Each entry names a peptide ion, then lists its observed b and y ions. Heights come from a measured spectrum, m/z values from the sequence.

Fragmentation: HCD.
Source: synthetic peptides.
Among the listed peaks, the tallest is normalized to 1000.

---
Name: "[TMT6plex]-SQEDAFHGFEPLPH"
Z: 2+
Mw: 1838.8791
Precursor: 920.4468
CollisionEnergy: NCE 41
peaks:
  156.0768: 1000  # y1
  253.1295: 870  # y2
  317.2022: 100  # b1
  366.2136: 20  # y3
  445.2608: 100  # b2
  463.2664: 40  # y4
  522.7510: 240  # b7^2+
  551.2618: 430  # b8^2+
  574.3034: 130  # b3
  624.7960: 50  # b9^2+
  689.3303: 900  # b4
  737.8436: 30  # b11^2+
  760.3675: 710  # b5
  907.4359: 790  # b6
  1044.4948: 100  # b7
  1101.5162: 90  # b8
  1248.5847: 30  # b9
  1377.6273: 10  # b10

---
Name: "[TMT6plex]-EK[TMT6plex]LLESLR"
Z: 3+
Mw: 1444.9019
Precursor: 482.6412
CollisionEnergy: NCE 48
peaks:
  175.1190: 1000  # y1
  288.2030: 90  # y2
  358.7390: 310  # b2^2+
  359.2128: 190  # b1
  375.2350: 350  # y3
  415.2810: 540  # b3^2+
  471.8231: 360  # b4^2+
  504.2776: 100  # y4
  536.3444: 300  # b5^2+
  544.3555: 40  # y7^2+
  579.8604: 60  # b6^2+
  617.3617: 80  # y5
  716.4707: 20  # b2
  730.4457: 80  # y6

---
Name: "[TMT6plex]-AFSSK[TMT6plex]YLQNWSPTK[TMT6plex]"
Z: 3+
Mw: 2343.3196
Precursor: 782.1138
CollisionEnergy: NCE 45
peaks:
  287.6917: 20  # y3^2+
  301.2073: 590  # b1
  376.2757: 750  # y1
  448.2757: 340  # b2
  477.3234: 300  # y2
  490.3025: 310  # b5^2+
  535.3077: 240  # b3
  571.8342: 340  # b6^2+
  574.3762: 1000  # y3
  622.3398: 180  # b4
  628.3762: 180  # b7^2+
  661.4082: 500  # y4
  692.4055: 200  # b8^2+
  749.4269: 170  # b9^2+
  842.4666: 70  # b10^2+
  847.4875: 90  # y5
  961.5305: 110  # y6
  979.5977: 120  # b5
  1089.5890: 20  # y7
  1142.6610: 100  # b6
  1202.6731: 20  # y8
  1255.7451: 50  # b7
  1383.8037: 30  # b8
  1497.8466: 30  # b9

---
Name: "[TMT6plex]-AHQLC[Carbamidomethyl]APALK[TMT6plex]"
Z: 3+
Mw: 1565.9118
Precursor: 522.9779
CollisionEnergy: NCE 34
peaks:
  219.6367: 20  # b2^2+
  283.6660: 1000  # b3^2+
  301.2073: 60  # b1
  329.2285: 510  # y4^2+
  340.2081: 470  # b4^2+
  364.7470: 30  # y5^2+
  376.2757: 400  # y1
  420.2234: 440  # b5^2+
  438.2662: 350  # b2
  455.7419: 150  # b6^2+
  489.3598: 450  # y2
  504.2683: 10  # b7^2+
  539.7869: 20  # b8^2+
  560.3969: 280  # y3
  566.3248: 220  # b3
  657.4497: 860  # y4
  679.4089: 140  # b4
  728.4868: 130  # y5
  839.4395: 70  # b5
  888.5175: 50  # y6
  910.4766: 70  # b6

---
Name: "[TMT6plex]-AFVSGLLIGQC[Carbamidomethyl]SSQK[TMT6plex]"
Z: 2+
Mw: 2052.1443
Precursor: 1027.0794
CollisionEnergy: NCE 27
peaks:
  301.2073: 240  # b1
  376.2757: 390  # y1
  448.2757: 290  # b2
  504.3343: 80  # y2
  547.3442: 500  # b3
  591.3663: 100  # y3
  634.3762: 220  # b4
  678.3984: 120  # y4
  691.3976: 120  # b5
  804.4817: 420  # b6
  838.4290: 170  # y5
  876.9794: 60  # y14^2+
  917.5658: 580  # b7
  966.4876: 110  # y6
  1023.5090: 1000  # y7
  1030.6498: 670  # b8
  1087.6713: 100  # b9
  1136.5931: 320  # y8
  1215.7299: 80  # b10
  1249.6772: 200  # y9
  1419.7827: 90  # y11
  1506.8147: 160  # y12

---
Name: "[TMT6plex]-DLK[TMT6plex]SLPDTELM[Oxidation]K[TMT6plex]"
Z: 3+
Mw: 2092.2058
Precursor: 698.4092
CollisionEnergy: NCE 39
peaks:
  318.7012: 21  # y3^2+
  345.1971: 362  # b1
  376.2757: 394  # y1
  408.2732: 213  # b3^2+
  451.7892: 724  # b4^2+
  458.2812: 117  # b2
  508.3312: 724  # b5^2+
  523.3112: 85  # y2
  556.8576: 53  # b6^2+
  614.3711: 1000  # b7^2+
  636.3952: 43  # y3
  664.8950: 170  # b8^2+
  729.4162: 404  # b9^2+
  765.4378: 21  # y4
  785.9583: 106  # b10^2+
  815.5391: 106  # b3
  866.4855: 53  # y5
  902.5712: 117  # b4
  1078.5652: 53  # y7
  1227.7349: 43  # b7
  1328.7826: 21  # b8
  1457.8252: 21  # b9
  1717.9447: 21  # b11

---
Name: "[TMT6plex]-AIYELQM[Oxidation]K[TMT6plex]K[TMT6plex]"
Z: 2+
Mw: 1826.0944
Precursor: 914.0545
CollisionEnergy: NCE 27
peaks:
  301.2073: 700  # b1
  376.2757: 470  # y1
  414.2914: 1000  # b2
  561.3595: 240  # y5^2+
  577.3547: 430  # b3
  706.3973: 720  # b4
  707.4124: 300  # y7^2+
  726.4203: 340  # b8^2+
  733.5336: 230  # y2
  763.9545: 180  # y8^2+
  819.4814: 420  # b5
  880.5690: 240  # y3
  947.5400: 320  # b6
  1008.6276: 210  # y4
  1094.5753: 160  # b7
  1121.7117: 270  # y5
  1451.8333: 160  # b8

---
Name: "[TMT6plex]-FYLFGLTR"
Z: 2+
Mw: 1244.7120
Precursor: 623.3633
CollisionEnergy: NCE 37
peaks:
  175.1190: 1000  # y1
  276.1666: 90  # y2
  377.2386: 520  # b1
  389.2507: 30  # y3
  446.2722: 140  # y4
  540.3019: 520  # b2
  593.3406: 250  # y5
  653.3860: 700  # b3
  706.4246: 250  # y6
  800.4544: 340  # b4
  857.4759: 990  # b5
  869.4880: 570  # y7
  970.5599: 290  # b6
  1071.6077: 210  # b7

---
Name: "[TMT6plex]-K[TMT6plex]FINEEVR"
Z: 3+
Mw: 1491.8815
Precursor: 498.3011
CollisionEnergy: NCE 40
peaks:
  175.1190: 1000  # y1
  274.1874: 490  # y2
  294.2177: 260  # b1^2+
  367.7519: 360  # b2^2+
  403.2299: 170  # y3
  424.2939: 230  # b3^2+
  481.3154: 530  # b4^2+
  532.2725: 80  # y4
  545.8367: 670  # b5^2+
  587.4281: 50  # b1
  610.3580: 550  # b6^2+
  646.3155: 230  # y5
  659.8922: 130  # b7^2+
  734.4965: 30  # b2
  759.3995: 140  # y6
  847.5806: 10  # b3
  906.4680: 260  # y7
  961.6235: 20  # b4
  1090.6661: 30  # b5
  1219.7087: 10  # b6

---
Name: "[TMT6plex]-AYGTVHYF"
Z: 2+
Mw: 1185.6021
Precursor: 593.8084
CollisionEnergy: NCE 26
peaks:
  301.2073: 20  # b1
  329.1496: 130  # y2
  429.7372: 1000  # b6^2+
  464.2707: 10  # b2
  466.2085: 130  # y3
  511.2689: 260  # b7^2+
  521.2921: 30  # b3
  565.2769: 10  # y4
  622.3398: 220  # b4
  721.4082: 960  # b5
  858.4671: 190  # b6

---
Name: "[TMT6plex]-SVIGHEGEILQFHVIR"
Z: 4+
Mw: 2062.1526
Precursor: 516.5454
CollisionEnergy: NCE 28
peaks:
  175.1190: 200  # y1
  262.6688: 310  # y4^2+
  288.2030: 190  # y2
  336.2030: 160  # y5^2+
  362.2212: 840  # b5^2+
  387.2714: 420  # y3
  416.2707: 190  # b2
  426.7425: 860  # b6^2+
  455.2532: 190  # b7^2+
  456.7743: 180  # y7^2+
  493.2685: 460  # y12^3+
  513.3163: 340  # y8^2+
  519.7745: 660  # b8^2+
  524.3303: 630  # y4
  529.3547: 160  # b3
  559.6368: 190  # b13^3+
  576.3165: 1000  # b9^2+
  577.8376: 70  # y9^2+
  586.3762: 740  # b4
  606.3484: 850  # y10^2+
  630.3542: 80  # b15^3+
  632.8586: 380  # b10^2+
  670.8697: 500  # y11^2+
  671.3987: 620  # y5
  696.8879: 330  # b11^2+
  770.4221: 90  # b12^2+
  799.4573: 170  # y6
  912.5414: 90  # y7

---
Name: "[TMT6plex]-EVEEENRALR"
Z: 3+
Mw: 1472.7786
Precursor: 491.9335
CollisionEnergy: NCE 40
peaks:
  175.1190: 1000  # y1
  288.2030: 170  # y2
  315.1957: 810  # y5^2+
  359.2128: 600  # b1
  379.7170: 230  # y6^2+
  444.2383: 270  # y7^2+
  458.2812: 710  # b2
  508.7596: 60  # y8^2+
  558.2802: 550  # b7^2+
  587.3238: 740  # b3
  593.7987: 100  # b8^2+
  650.3408: 160  # b9^2+
  716.3664: 490  # b4
  845.4090: 220  # b5
  887.4694: 20  # y7
  959.4519: 90  # b6
  1016.5120: 30  # y8
  1115.5803: 50  # y9